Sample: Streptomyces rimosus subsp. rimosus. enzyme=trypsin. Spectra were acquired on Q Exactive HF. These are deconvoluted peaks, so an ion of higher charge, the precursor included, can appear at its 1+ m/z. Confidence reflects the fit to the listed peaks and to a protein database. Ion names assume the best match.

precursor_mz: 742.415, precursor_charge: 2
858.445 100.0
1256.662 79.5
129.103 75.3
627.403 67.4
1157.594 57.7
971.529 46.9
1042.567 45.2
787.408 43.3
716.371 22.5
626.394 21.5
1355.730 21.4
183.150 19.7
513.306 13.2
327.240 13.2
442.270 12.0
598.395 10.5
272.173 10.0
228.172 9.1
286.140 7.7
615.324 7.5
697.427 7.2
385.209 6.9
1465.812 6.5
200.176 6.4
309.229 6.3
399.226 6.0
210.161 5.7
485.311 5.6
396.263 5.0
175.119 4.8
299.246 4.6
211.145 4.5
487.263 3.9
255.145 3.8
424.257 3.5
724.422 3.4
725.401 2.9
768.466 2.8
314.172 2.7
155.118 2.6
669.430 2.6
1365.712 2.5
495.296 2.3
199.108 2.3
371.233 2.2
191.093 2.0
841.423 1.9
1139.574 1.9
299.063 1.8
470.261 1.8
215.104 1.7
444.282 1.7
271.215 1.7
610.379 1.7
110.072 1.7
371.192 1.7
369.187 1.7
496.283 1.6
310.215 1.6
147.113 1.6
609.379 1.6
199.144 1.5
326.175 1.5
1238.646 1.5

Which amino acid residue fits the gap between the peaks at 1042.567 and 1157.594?
Gap: 115.027 | Match: aspartate (D) | Residue mass: 115.027

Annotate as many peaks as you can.
175.119 [y1 +R] | 272.173 [y2 +P] | 487.263 [y4 +TN] | 615.324 [y5 +Q] | 716.371 [y6 +T] | 787.408 [y7 +A] | 858.445 [y8 +A] | 971.529 [y9 +I] | 1042.567 [y10 +A] | 1157.594 [y11 +D] | 1256.662 [y12 +V] | 1355.730 [y13 +V] | 228.172 [b2 +KV] | 327.240 [b3 +V] | 442.270 [b4 +D] | 513.306 [b5 +A] | 626.394 [b6 +I] | 697.427 [b7 +A] | 768.466 [b8 +A] | 255.145 [y2-NH3] | 369.187 [y3-NH3] | 841.423 [y8-NH3] | 1139.574 [y11-H2O] | 1238.646 [y12-H2O] | 210.161 [b2-H2O] | 211.145 [b2-NH3] | 309.229 [b3-H2O] | 310.215 [b3-NH3] | 424.257 [b4-H2O] | 495.296 [b5-H2O] | 496.283 [b5-NH3] | 200.176 [a2] | 299.246 [a3] | 485.311 [a5] | 598.395 [a6] | 669.430 [a7] | 199.144 [int VV] | 215.104 [int VD] | 286.140 [int VDA] | 314.172 [int VVD] | 371.192 [int DAIA] | 385.209 [int VVDA] | 399.226 [int VDAI]

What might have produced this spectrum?
KVVDAIAATQTNPR, very strong, 99%

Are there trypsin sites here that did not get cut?
missed=1; after K1.